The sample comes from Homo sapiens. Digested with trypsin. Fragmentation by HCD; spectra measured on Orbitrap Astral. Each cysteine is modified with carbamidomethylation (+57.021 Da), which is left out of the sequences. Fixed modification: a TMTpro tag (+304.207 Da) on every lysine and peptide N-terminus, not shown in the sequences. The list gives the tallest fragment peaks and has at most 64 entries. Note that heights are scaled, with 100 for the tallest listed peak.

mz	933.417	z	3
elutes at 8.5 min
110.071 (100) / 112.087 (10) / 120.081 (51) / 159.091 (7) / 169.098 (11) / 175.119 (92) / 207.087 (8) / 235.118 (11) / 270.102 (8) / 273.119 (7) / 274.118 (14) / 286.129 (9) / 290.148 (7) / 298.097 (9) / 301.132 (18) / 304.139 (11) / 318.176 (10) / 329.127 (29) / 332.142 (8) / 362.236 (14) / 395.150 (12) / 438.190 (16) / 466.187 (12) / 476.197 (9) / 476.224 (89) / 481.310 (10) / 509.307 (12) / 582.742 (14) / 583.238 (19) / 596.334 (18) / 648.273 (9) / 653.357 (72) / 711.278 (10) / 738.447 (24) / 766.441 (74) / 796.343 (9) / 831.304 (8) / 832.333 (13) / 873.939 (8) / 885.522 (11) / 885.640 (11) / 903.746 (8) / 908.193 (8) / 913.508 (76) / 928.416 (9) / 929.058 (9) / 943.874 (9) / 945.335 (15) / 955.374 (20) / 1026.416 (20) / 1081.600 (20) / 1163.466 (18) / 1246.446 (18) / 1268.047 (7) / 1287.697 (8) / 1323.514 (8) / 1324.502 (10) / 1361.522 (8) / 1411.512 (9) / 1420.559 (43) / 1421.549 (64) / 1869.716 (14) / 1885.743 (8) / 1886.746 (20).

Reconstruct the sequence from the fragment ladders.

The precursor's neutral mass is 2797.229 Da, given m/z 933.417 and charge 3+.

With water plus a proton (19.018) as the starting point, the y ladder from the C-terminus reads:
y1 175.119: +156.101 = R
y2 290.148: +115.029 = D
y3 476.224: +186.076 = W
y5 648.273: +172.049 = a gap (could be D + G, in either order)
y7 955.374: +307.101 = a gap (could be C(+57.02) + F, in either order)
y8 1026.416: +71.042 = A
y9 1163.466: +137.050 = H
y10 1323.514: +160.048 = C(+57.02)
y11 1420.559: +97.045 = P
y(n) 1885.743: +465.184 = a stretch that the mass alone does not identify
Step from the last y ion to MH+: 912.49 = a stretch that the mass alone does not identify

Series: b; read from: N-terminus; start: a proton (1.007):
b1 362.236: +361.229 = G with the terminal +304.21
b2 509.307: +147.071 = F
b3 596.334: +87.027 = S
b4 653.357: +57.023 = G
b5 766.441: +113.084 = L/I
b6 913.508: +147.067 = F
b8 1081.600: +168.092 = a gap (could be A + P, in either order)

Given the precursor mass, the b ion at 1081.600 and the y ion at 1420.559 break bonds that are 297.08 apart: a gap (could be C(+57.02) + H, in either order)

These singly charged ions give only part of the sequence: GFSGLF<gap 168.092><gap 297.08>PCHA<gap 307.101><gap 172.049>WDR. Mass does not tell L from I, so L stands for either.

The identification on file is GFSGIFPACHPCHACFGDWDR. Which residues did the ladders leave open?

PA weighs 168.090, for the gap of 168.092.
C[+57.0215]H weighs 297.090, for the gap of 297.08.
C[+57.0215]F weighs 307.099, for the gap of 307.101.
GD weighs 172.048, for the gap of 172.049.
Calculated mass 2797.227 Da; observed 2797.229 Da.

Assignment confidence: high, 99%
Interpreted peaks:
175.12: y1
290.15: y2
476.22: y3
648.27: y5
955.37: y7
1026.42: y8
1163.47: y9
1323.51: y10
1420.56: y11
1885.74: y15
362.24: b1
509.31: b2
596.33: b3
653.36: b4
766.44: b5
913.51: b6
1081.60: b8
273.12: y2-NH3
481.31: a2
738.45: a5
169.10: int PA
235.12: int HP
270.10: int CH-CO
298.10: int CH
329.13: int PAC
395.15: int CHP
466.19: int PACH
476.20: int FPAC
110.07: Imm-H
112.09: Imm-R-NH3
120.08: Imm-F
159.09: Imm-W